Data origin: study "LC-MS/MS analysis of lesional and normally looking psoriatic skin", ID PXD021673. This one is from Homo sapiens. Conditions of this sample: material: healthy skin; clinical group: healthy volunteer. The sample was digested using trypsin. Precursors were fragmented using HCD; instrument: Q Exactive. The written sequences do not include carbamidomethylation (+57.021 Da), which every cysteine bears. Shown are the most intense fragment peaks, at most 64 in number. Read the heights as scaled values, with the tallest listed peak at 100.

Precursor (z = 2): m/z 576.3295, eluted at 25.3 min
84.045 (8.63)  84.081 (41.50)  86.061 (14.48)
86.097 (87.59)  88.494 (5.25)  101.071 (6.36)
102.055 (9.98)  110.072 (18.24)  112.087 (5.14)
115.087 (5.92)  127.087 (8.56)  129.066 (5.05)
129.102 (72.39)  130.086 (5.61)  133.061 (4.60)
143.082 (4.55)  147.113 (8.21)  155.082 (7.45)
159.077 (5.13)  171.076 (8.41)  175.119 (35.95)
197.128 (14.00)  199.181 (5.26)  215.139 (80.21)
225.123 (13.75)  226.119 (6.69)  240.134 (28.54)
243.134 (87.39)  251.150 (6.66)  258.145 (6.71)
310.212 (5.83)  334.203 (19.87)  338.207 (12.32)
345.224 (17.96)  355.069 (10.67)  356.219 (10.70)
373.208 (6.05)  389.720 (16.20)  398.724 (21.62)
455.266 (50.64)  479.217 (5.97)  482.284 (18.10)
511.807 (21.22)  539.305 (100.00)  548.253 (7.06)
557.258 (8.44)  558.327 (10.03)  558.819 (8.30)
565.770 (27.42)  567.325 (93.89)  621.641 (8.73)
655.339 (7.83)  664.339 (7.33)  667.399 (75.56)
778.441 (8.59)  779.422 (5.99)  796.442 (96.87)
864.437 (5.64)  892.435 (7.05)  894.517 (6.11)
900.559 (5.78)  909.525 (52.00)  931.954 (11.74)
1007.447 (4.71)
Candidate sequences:
#1 ELIEKGHGIR (high)
Molecular formula: C50H86N16O15 | Mass error: -1.2 ppm | Intensity explained: 74% | Backbone bonds with an ion: 8 of 9 | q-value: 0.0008 | Organism: Homo sapiens | Observed mass: 1150.644 Da | Order taken from the database: G8-I9
Ions assigned: imm. E-H2O at 84.045, imm. K-NH3 at 84.081, imm. L/I at 86.097, a(1) at 102.055, imm. H at 110.072, imm. R-NH3 at 112.087, y(1) at 175.119, a(2) at 215.139, b(2)-H2O at 225.123, EK-H2O internal at 240.134, b(2) at 243.134, EK internal at 258.145, y(6) 2+ at 334.203, b(3)-H2O at 338.207, y(3) at 345.224, b(3) at 356.219, y(7)-H2O 2+ at 389.720, y(7) 2+ at 398.724, y(8) 2+ at 455.266, y(4) at 482.284, y(9) 2+ at 511.807, y(5) at 539.305, precursor-H2O 2+ at 567.325, y(6) at 667.399, y(7)-NH3 at 779.422, y(7) at 796.442, y(8) at 909.525